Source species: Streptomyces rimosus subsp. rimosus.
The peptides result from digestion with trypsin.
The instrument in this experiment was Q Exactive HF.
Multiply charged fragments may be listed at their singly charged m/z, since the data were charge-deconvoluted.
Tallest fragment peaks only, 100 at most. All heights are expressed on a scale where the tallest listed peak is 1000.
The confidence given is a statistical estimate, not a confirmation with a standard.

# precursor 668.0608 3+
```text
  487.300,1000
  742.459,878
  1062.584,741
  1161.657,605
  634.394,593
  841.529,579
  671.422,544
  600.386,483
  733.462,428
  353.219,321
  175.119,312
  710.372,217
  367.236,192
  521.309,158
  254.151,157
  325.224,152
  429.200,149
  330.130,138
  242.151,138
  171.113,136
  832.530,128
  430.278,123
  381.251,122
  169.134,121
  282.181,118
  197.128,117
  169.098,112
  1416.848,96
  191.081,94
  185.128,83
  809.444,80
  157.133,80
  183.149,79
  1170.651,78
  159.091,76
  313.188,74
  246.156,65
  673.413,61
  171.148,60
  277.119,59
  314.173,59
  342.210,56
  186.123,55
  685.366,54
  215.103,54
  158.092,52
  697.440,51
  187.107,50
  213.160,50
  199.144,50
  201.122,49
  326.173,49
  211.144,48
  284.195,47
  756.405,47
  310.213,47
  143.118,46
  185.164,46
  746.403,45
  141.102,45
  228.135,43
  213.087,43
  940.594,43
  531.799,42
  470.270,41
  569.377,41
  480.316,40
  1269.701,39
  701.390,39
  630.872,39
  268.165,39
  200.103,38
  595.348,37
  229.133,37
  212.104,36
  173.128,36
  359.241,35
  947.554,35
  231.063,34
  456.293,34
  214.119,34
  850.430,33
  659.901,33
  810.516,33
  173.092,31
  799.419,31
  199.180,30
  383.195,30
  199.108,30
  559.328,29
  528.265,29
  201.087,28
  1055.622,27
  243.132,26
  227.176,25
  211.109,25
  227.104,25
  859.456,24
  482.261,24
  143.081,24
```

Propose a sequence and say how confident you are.
* PVGVPAIVVDDVVAALGALAR [99%]

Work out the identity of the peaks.
141.102 [internal-PA-CO], 143.081 [internal-AA], 143.118 [internal-VA-CO], 157.133 [internal-AI-CO], 158.092 [y1-NH3+], 169.098 [internal-PA], 169.134 [a2+], 171.113 [internal-VA], 171.148 [internal-VV-CO], 175.119 [y1+], 185.128 [internal-AI], 185.164 [internal-IV-CO], 187.107 [internal-VD-CO], 197.128 [b2+], 199.144 [internal-VV], 213.160 [internal-IV], 215.103 [internal-VD], 229.133 [y2-NH3+], 231.063 [internal-DD], 242.151 [internal-VAA], 246.156 [y2+], 254.151 [b3+], 268.165 [internal-VPA], 282.181 [internal-PAI], 284.195 [internal-AIV], 313.188 [internal-AALG], 314.173 [internal-VVD], 325.224 [a4+], 330.130 [internal-VDD], 342.210 [y3-NH3+], 353.219 [b4+], 359.241 [y3+], 381.251 [internal-VPAI], 429.200 [internal-VVDD], 430.278 [y4+], 470.270 [y5-NH3+], 480.316 [internal-PAIVV], 487.300 [y5+], 521.309 [b6+], 595.348 [internal-PAIVVD], 600.386 [y6+], 634.394 [b7+], 671.422 [y7+], 733.462 [b8+], 742.459 [y8+], 832.530 [b9+], 841.529 [y9+], 940.594 [y10+], 947.554 [b10+], 1055.622 [y11+], 1062.584 [b11+], 1161.657 [b12+], 1170.651 [y12+]

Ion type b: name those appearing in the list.
b2, b3, b4, b6, b7, b8, b9, b10, b11 and b12.